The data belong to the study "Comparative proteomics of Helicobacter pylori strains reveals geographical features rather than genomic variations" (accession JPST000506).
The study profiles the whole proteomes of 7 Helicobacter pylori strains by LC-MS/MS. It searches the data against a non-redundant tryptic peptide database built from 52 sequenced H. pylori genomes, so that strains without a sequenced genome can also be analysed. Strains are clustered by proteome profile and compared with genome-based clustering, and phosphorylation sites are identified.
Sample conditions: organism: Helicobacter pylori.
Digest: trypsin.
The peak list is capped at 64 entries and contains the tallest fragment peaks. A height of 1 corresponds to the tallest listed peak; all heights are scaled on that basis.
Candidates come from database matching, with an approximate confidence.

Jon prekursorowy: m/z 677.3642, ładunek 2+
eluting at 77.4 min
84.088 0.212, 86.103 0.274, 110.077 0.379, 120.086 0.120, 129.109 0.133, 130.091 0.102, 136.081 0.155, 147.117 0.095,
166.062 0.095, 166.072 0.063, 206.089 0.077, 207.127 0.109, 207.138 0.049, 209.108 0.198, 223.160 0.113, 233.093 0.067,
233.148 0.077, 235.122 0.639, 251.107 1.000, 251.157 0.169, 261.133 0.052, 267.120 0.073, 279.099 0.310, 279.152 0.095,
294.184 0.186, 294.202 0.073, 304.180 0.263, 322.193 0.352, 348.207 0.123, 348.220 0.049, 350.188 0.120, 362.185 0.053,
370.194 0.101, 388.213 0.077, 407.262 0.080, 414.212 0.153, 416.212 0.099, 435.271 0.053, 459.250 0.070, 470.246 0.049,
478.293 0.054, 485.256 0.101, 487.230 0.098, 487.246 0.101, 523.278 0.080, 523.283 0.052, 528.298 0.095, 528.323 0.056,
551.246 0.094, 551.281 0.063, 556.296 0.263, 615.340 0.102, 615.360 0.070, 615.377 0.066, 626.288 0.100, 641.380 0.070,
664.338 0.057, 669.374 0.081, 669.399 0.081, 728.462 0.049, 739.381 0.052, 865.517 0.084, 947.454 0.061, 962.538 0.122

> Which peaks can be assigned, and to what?
147.117  y1+
294.184  y2+
407.262  y3+
478.293  y4+
615.360  y5+
728.462  y6+
865.517  y7+
962.538  y8+
279.099  b2+
626.288  b5+
739.381  b6+
370.194  b6++
947.454  b8+
130.091  y1-NH3+
251.107  a2+
322.193  internal IHA
348.207  internal LPH
388.213  internal HIH
435.271  internal IHAI
459.250  internal HIHA
556.296  internal PHIHA

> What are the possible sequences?
DYLPHIHAIFK
Conf.: secure
Alternative assignments: none